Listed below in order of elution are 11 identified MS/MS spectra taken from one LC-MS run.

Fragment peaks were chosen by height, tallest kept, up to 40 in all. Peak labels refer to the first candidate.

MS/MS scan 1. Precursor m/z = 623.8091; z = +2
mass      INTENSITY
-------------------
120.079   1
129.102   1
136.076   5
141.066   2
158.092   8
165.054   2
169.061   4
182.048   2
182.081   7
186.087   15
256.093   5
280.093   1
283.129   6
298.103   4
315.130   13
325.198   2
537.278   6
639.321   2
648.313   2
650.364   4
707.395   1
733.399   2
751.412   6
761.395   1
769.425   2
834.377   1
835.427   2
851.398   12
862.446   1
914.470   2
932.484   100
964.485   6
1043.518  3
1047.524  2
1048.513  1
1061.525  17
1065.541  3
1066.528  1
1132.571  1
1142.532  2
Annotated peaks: [(136.076, "Imm-Y"), (158.092, "a2"), (169.061, "b2-NH3"), (182.081, "y1"), (186.087, "b2"), (283.129, "y2"), (298.103, "b3-NH3"), (315.130, "b3"), (325.198, "PAR internal"), (537.278, "PARPD internal"), (639.321, "b6"), (650.364, "PARPDI internal"), (834.377, "b8-NH3"), (835.427, "y7"), (851.398, "b8"), (914.470, "y8-H2O"), (932.484, "y8"), (964.485, "b9"), (1043.518, "y9-H2O"), (1047.524, "b10-H2O"), (1048.513, "b10-NH3"), (1061.525, "y9"), (1065.541, "b10"), (1132.571, "y10")]
Top candidate: NAEPARPDITY
Match probability: 99%
Monoisotopic mass: 1245.5990 Da
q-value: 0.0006

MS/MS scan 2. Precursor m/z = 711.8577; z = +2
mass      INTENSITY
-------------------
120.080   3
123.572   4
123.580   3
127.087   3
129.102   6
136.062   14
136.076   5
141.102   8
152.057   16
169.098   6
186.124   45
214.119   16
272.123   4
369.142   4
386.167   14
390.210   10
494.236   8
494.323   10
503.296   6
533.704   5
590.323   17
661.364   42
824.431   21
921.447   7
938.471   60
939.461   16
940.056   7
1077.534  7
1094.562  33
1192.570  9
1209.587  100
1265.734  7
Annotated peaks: [(136.076, "Imm-Y"), (186.124, "a2"), (214.119, "b2"), (272.123, "VDG internal"), (369.142, "b4-NH3"), (386.167, "b4"), (390.210, "y3"), (503.296, "y4"), (590.323, "y5"), (661.364, "y6"), (824.431, "y7"), (921.447, "y8-NH3"), (938.471, "y8"), (1077.534, "y10-NH3"), (1094.562, "y10"), (1192.570, "y11-NH3"), (1209.587, "y11")]
Top candidate: NVDGVNYASITRN
Match probability: 99%
Monoisotopic mass: 1421.6899 Da
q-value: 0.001

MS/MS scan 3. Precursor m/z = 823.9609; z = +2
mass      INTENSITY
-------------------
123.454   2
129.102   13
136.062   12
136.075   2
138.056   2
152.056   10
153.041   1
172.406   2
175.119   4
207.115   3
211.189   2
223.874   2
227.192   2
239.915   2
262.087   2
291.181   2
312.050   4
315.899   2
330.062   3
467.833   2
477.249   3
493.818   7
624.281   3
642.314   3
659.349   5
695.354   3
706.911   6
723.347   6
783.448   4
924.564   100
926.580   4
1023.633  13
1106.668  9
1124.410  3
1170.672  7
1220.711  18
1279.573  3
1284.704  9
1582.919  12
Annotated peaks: [(175.119, "y1"), (207.115, "a2"), (262.087, "NM[Oxidation] internal"), (477.249, "b4"), (624.281, "b5"), (659.349, "b6-CH4SO"), (695.354, "a6"), (706.911, "y12²⁺"), (723.347, "b6"), (924.564, "y8"), (1023.633, "y9"), (1106.668, "y10-CH4SO"), (1170.672, "y10"), (1220.711, "y11-CH4SO"), (1284.704, "y11")]
Top candidate: SFKNM[Oxidation]VPQQALVIR
Match probability: 90%
Monoisotopic mass: 1645.8974 Da
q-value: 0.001

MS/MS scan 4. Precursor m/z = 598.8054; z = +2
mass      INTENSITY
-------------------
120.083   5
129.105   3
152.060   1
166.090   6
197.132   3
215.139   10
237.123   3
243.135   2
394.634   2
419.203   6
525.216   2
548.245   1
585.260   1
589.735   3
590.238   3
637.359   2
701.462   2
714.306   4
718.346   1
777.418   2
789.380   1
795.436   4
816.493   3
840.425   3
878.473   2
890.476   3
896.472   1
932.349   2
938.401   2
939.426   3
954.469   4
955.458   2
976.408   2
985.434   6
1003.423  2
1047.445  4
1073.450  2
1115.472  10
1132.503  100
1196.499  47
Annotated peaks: [(120.083, "Imm-F"), (166.090, "y1"), (215.139, "a2"), (237.123, "y2"), (243.135, "b2"), (637.359, "b6-H2O"), (795.436, "b8-H2O"), (840.425, "y8"), (890.476, "y9-CH4SO"), (954.469, "y9")]
Top candidate: ELNGKLTGM[Oxidation]AF
Match probability: 90%
Monoisotopic mass: 1195.5907 Da
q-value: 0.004

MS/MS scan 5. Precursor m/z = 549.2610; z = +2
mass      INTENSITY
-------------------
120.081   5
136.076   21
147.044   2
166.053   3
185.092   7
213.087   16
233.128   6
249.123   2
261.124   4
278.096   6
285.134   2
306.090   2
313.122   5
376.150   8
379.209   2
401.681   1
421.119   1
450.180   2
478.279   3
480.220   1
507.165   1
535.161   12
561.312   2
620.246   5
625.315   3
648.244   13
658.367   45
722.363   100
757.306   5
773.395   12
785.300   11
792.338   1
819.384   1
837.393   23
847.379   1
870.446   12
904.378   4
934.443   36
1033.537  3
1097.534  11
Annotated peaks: [(120.081, "Imm-F"), (136.076, "Imm-Y"), (185.092, "PD-CO internal"), (213.087, "PD internal"), (233.128, "a2"), (261.124, "b2"), (376.150, "b3"), (379.209, "y3"), (478.279, "y4"), (561.312, "y5-CH4SO"), (620.246, "b5"), (625.315, "y5"), (658.367, "y6-CH4SO"), (722.363, "y6"), (773.395, "y7-CH4SO"), (819.384, "y7-H2O"), (837.393, "y7"), (870.446, "y8-CH4SO"), (934.443, "y8")]
Top candidate: YPDPM[Oxidation]VRGF
Match probability: 99%
Monoisotopic mass: 1096.5012 Da
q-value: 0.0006

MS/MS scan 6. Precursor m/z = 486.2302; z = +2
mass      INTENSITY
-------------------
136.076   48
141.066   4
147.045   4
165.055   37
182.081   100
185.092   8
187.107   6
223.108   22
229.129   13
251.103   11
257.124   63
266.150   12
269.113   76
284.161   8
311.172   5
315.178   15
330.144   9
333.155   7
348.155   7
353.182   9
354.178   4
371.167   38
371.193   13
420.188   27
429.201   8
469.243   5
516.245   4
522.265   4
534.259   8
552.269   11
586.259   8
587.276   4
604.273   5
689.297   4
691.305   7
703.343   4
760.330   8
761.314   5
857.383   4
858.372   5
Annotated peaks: [(136.076, "Imm-Y"), (182.081, "y1"), (185.092, "PS internal"), (187.107, "SV internal"), (229.129, "a3"), (251.103, "y2-H2O"), (257.124, "b3"), (266.150, "PSV-H2O internal"), (269.113, "y2"), (284.161, "PSV internal"), (330.144, "YPS-H2O internal"), (348.155, "YPS internal"), (371.193, "PSVS internal"), (420.188, "b4"), (534.259, "y5-H2O"), (552.269, "y5"), (586.259, "b6-H2O"), (604.273, "b6"), (703.343, "b7")]
Top candidate: NAAYPSVSY
Match probability: 99%
Monoisotopic mass: 970.4396 Da
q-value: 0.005

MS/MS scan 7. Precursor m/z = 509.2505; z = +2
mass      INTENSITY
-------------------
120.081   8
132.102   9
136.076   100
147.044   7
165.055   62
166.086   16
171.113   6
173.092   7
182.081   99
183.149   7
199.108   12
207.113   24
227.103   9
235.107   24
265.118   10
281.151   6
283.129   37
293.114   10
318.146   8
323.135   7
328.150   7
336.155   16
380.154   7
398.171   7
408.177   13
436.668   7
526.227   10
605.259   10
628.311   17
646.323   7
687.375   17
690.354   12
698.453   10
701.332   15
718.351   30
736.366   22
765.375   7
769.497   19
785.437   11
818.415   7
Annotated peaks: [(136.076, "Imm-Y"), (173.092, "TA internal"), (182.081, "y1"), (207.113, "a2"), (235.107, "b2"), (265.118, "y2-H2O"), (283.129, "y2"), (336.155, "y3-H2O"), (646.323, "b6-H2O"), (718.351, "b7-NH3"), (765.375, "y7-H2O"), (818.415, "b8-H2O")]
Top candidate: YALNTTATY
Match probability: 90%
Monoisotopic mass: 1016.4815 Da
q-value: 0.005

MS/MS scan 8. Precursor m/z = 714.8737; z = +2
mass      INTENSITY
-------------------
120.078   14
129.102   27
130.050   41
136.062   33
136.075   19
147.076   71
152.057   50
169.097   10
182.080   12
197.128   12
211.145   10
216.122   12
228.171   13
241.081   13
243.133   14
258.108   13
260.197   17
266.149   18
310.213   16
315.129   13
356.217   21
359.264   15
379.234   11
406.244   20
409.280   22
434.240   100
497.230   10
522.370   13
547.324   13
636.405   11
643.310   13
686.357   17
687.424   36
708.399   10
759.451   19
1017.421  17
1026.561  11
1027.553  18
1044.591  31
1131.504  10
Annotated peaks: [(130.050, "y1-NH3"), (147.076, "y1"), (211.145, "b2"), (258.108, "y2-H2O"), (310.213, "b3"), (315.129, "y3-H2O"), (409.280, "b4"), (522.370, "b5"), (636.405, "b6")]
Top candidate: LPVVINGGATSSGEQ
Match probability: 90%
Monoisotopic mass: 1427.7256 Da
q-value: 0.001

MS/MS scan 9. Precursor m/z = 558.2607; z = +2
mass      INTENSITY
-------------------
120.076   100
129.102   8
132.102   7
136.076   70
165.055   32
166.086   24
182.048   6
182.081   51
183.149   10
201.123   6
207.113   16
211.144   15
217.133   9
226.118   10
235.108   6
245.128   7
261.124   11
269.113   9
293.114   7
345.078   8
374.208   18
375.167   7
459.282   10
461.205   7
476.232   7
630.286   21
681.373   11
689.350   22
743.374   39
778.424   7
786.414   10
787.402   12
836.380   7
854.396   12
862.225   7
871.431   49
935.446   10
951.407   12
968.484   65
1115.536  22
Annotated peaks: [(136.076, "Imm-Y"), (166.086, "y1"), (183.149, "a2"), (211.144, "b2"), (374.208, "b3"), (689.350, "b6"), (836.380, "b7")]
Top candidate: LPYISDM[Oxidation]NF
Match probability: 99%
Monoisotopic mass: 1114.5005 Da
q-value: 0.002

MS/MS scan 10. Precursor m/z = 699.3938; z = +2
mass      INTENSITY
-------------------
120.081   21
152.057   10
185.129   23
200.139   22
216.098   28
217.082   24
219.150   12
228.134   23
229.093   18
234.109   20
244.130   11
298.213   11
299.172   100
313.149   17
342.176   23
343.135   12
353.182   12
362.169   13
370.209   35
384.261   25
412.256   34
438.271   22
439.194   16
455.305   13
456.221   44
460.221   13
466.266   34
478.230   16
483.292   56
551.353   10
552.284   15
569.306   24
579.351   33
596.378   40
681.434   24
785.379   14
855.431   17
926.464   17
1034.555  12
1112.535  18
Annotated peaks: [(185.129, "b2"), (200.139, "NI-CO internal"), (216.098, "y2-H2O"), (217.082, "y2-NH3"), (228.134, "NI internal"), (229.093, "NN internal"), (234.109, "y2"), (298.213, "IAI internal"), (299.172, "b3"), (342.176, "LNN internal"), (343.135, "NNN internal"), (370.209, "ANIA internal"), (384.261, "a4"), (412.256, "b4"), (456.221, "LNNN internal"), (466.266, "b5-NH3"), (483.292, "b5"), (579.351, "b6-NH3"), (596.378, "b6"), (785.379, "y7-NH3"), (1034.555, "b10-NH3")]
Top candidate: LANIAILNNNLNT
Match probability: 99%
Monoisotopic mass: 1396.7674 Da
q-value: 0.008

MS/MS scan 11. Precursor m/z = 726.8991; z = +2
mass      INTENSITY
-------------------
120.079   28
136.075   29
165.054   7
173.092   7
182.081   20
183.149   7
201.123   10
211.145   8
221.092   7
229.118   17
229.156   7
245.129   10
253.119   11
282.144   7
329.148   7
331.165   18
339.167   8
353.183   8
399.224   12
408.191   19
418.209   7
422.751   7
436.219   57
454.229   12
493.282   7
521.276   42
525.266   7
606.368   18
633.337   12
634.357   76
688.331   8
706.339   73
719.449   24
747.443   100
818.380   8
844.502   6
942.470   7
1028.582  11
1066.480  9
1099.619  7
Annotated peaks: [(120.079, "Imm-F"), (136.075, "Imm-Y"), (173.092, "AT internal"), (182.081, "y1"), (183.149, "a2"), (211.145, "b2"), (245.129, "PF internal"), (253.119, "y2"), (282.144, "PPS internal"), (353.183, "PPSA internal"), (408.191, "PFY internal"), (454.229, "PPSAT internal"), (493.282, "a4"), (521.276, "b4"), (525.266, "PPSATA internal"), (606.368, "a5"), (634.357, "b5"), (688.331, "y7-H2O"), (706.339, "y7"), (719.449, "a6"), (747.443, "b6"), (844.502, "b7"), (1028.582, "b9"), (1099.619, "b10")]
Top candidate: LPFYLIPPSATAY
Match probability: 99%
Monoisotopic mass: 1451.7701 Da
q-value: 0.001

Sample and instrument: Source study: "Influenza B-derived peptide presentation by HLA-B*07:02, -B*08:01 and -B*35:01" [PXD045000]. Sample organism: Homo sapiens. Sample details: strain: C1R.B*35:01; material: B-lymphoblastoid cells; genotype: transfected with HLA-B*35:01; treatment: uninfected; extract: HLA class I peptides immunopurified with W6/32 antibody; fraction: pool 3. Was there a digestion step? No, the peptides were measured without protease treatment. Source instrument: Q Exactive.